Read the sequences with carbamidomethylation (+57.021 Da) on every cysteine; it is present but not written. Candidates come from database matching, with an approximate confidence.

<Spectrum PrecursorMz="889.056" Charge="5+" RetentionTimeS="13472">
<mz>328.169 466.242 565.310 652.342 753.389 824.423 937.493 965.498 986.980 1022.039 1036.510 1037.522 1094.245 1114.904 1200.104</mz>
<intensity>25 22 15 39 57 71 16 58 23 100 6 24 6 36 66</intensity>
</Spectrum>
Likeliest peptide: NHFKPSTTLDKPYVMLGIPMVVAQTDEKAEYLATSVYQR - very likely
Modifications: none | Theoretical neutral mass: 4440.2498 Da | Cleavages seen: 9 of 38 | Source protein: Luciferase-like monooxygenase (PP_0088, Q88RP1) | Position in protein: 208-246 | Order taken from the database: N1-G17, P19-V21, A23-L32, Y37-R39
Peak identities: 466.242 [y3] | 565.310 [y4] | 652.342 [y5] | 753.389 [y6] | 824.423 [y7] | 986.980 [y17 2+] | 1036.510 [y18 2+] | 1200.104 [y21 2+] | 965.498 [b17 2+] | 1022.039 [b18 2+] | 328.169 [int PMV]

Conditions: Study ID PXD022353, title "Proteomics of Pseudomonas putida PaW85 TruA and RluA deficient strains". The sample derives from Pseudomonas putida KT2440. The digesting enzyme was trypsin. Measured on LTQ Orbitrap XL.